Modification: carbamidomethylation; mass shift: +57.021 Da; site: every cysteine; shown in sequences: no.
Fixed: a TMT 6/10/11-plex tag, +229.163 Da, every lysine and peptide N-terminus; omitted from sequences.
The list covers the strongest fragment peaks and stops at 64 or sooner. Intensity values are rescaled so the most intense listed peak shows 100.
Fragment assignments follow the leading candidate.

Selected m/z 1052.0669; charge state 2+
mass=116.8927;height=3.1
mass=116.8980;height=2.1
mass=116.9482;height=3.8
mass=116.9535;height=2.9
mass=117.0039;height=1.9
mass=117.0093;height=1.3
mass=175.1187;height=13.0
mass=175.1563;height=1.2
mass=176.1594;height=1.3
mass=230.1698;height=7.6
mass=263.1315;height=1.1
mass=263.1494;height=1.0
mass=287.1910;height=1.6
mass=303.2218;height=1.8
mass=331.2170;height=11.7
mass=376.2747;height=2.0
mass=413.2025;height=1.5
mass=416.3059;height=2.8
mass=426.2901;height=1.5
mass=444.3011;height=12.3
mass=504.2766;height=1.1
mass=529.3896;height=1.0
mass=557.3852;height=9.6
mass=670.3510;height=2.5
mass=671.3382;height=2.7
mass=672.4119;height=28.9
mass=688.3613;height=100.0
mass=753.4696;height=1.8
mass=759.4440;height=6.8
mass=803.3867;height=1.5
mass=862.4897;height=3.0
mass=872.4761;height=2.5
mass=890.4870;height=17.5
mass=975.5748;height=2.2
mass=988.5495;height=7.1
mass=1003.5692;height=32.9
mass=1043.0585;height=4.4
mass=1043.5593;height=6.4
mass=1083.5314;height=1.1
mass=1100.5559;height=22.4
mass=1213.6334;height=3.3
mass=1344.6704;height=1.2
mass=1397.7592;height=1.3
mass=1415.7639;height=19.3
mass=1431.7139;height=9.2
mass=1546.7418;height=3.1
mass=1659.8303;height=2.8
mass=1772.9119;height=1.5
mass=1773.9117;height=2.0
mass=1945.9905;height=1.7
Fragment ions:
175.1187 y1
504.2766 y4
688.3613 y6
803.3867 y7
1100.5559 y10
1213.6334 y11
1344.6704 y12
1431.7139 y13
1546.7418 y14
1659.8303 y15
1772.9119 y16
331.2170 b1
444.3011 b2
557.3852 b3
672.4119 b4
759.4440 b5
890.4870 b6
1003.5692 b7
1415.7639 b11
670.3510 y6-H2O
671.3382 y6-NH3
1083.5314 y10-NH3
426.2901 b2-H2O
872.4761 b6-H2O
1397.7592 b11-H2O
303.2218 a1
416.3059 a2
529.3896 a3
862.4897 a6
975.5748 a7
1043.0585 p-H2O++
413.2025 PLSD internal
230.1698 whole tag
1043.5593 p-H2O++ isotope
1773.9117 y16 isotope
Best hit: TILDSMIPLSDPSSLER [near certain]
PTMs: only the fixed ones
Theoretical neutral mass: 2102.1132 Da
Mass error: +2.9 ppm
Explained intensity: 91%
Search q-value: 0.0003
Protein match: CBS domain-containing protein (DQK91_06750, A0A6P1ZIB9)
Taxon: Oceanidesulfovibrio marinus

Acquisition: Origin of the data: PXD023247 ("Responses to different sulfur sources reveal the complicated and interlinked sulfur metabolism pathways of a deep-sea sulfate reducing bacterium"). Material from Oceanidesulfovibrio marinus was analysed. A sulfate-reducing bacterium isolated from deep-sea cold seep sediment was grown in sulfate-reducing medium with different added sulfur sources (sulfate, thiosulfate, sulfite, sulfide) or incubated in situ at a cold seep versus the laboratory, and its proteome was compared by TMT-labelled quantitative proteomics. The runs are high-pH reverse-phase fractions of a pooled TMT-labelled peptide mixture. Recorded for this sample: run type: fraction series; strain: CS1; material: cells. The protein sample was treated with trypsin for digestion. Measured on Q Exactive Plus (HCD).